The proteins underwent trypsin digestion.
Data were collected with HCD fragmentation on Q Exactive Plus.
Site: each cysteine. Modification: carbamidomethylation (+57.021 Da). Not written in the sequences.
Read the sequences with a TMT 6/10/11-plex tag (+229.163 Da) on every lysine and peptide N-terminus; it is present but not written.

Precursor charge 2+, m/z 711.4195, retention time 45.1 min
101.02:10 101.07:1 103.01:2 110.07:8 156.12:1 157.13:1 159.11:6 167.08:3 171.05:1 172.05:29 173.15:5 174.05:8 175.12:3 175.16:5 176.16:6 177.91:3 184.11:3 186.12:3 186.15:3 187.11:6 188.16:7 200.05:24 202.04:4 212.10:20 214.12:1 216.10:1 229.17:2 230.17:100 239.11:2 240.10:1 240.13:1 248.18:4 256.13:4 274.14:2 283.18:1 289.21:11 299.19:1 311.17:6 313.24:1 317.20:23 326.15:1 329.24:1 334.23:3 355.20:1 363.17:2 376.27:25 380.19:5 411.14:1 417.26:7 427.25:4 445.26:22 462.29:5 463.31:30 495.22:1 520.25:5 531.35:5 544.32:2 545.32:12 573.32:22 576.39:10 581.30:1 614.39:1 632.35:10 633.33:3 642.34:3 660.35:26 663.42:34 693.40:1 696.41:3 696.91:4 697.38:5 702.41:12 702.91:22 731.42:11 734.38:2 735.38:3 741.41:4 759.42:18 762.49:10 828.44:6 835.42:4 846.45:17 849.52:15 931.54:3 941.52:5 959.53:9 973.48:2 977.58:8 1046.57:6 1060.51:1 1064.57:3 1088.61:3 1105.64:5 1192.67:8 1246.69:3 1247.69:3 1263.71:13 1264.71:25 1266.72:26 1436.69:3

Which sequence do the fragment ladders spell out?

The precursor has m/z 711.4195 and charge 2+, which gives a neutral mass of 1420.824 Da.

y ions read from the C-terminal end; the starting point is water plus a proton (19.018):
y1 376.27: +357.25 = K(+229.16)
y2 463.31: +87.04 = S
y3 576.39: +113.08 = L/I
y4 663.42: +87.03 = S
y5 762.49: +99.07 = V
y6 849.52: +87.03 = S
y7 977.58: +128.06 = Q
y8 1105.64: +128.06 = Q
From the last y ion up to MH+: 316.19 = S with the terminal +229.16

Stepping through the b ions from the N-terminus, beginning from a proton (1.007):
b1 317.20: +316.19 = S with the terminal +229.16
b2 445.26: +128.06 = Q
b3 573.32: +128.06 = Q
b4 660.35: +87.03 = S
b5 759.42: +99.07 = V
b6 846.45: +87.03 = S
b7 959.53: +113.08 = L/I
b8 1046.57: +87.04 = S
Last b -> MH+ - H2O (whole peptide): 357.25 = K(+229.16)

Sequence matched: SQQSVSLSK (theoretical mass 1420.829 Da). The ladders do not distinguish L from I.

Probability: 0.99
What each peak is: 376.27 = y1, 463.31 = y2, 576.39 = y3, 663.42 = y4, 762.49 = y5, 849.52 = y6, 977.58 = y7, 1105.64 = y8, 317.20 = b1, 445.26 = b2, 573.32 = b3, 660.35 = b4, 759.42 = b5, 846.45 = b6, 959.53 = b7, 1046.57 = b8, 1088.61 = y8-NH3, 544.32 = y8-H2O^2, 427.25 = b2-H2O, 642.34 = b4-H2O, 741.41 = b5-H2O, 828.44 = b6-H2O, 941.52 = b7-H2O, 289.21 = a1, 417.26 = a2, 545.32 = a3, 632.35 = a4, 731.42 = a5, 931.54 = a7, 702.41 = parent-H2O^2, 702.91 = parent-NH3^2, 159.11 = internal-SV-CO, 187.11 = internal-SV, 216.10 = internal-QS, 256.13 = internal-SVS-H2O, 274.14 = internal-SVS, 101.07 = immonium Q, 230.17 = whole tag